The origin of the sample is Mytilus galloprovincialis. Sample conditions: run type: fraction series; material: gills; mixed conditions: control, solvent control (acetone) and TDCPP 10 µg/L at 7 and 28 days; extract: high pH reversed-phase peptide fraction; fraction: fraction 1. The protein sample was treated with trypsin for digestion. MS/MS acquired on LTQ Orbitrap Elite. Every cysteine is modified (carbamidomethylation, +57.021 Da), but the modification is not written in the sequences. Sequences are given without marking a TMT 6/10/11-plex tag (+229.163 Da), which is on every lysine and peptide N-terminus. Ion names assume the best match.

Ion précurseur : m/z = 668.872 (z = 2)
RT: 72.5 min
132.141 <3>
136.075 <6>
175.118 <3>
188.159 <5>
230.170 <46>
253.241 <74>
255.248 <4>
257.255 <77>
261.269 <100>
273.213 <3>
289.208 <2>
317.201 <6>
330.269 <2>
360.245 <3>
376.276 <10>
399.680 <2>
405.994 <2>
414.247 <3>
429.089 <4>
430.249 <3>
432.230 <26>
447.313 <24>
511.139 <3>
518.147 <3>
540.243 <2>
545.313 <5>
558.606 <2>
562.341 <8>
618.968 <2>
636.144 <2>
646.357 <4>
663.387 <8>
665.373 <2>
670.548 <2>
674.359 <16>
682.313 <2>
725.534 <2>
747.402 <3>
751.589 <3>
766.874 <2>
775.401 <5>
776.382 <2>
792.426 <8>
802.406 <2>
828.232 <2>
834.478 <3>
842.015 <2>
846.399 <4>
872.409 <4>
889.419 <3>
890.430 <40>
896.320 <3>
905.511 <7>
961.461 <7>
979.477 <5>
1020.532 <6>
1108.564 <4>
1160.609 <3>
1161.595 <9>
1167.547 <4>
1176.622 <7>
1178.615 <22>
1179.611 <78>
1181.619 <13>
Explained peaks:
230.170 intact tag
289.208 a1
317.201 b1
376.276 y1
432.230 b2
447.313 y2
545.313 b3
562.341 y3
646.357 y4-NH3
663.387 y4
674.359 b4
775.401 b5
792.426 y5
872.409 b6-H2O
890.430 b6
905.511 y6
961.461 b7
1020.532 y7
ID: SDLETDAK (secure, 99%)
PTMs: only the fixed ones; Formula: C51[13C]8H99N11[15N]2O21; Calculated mass: 1335.7288 Da; Share of listed intensity explained: 32%; Bond coverage: 7 of 7; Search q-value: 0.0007; From protein: Receptor-interacting serine/threonine-protein kinase 1 (MGAL_10B040088, A0A8B6D6Q9); Position in protein: 874-881; Measured neutral mass: 1335.729 Da; Order not shown by the fragments: none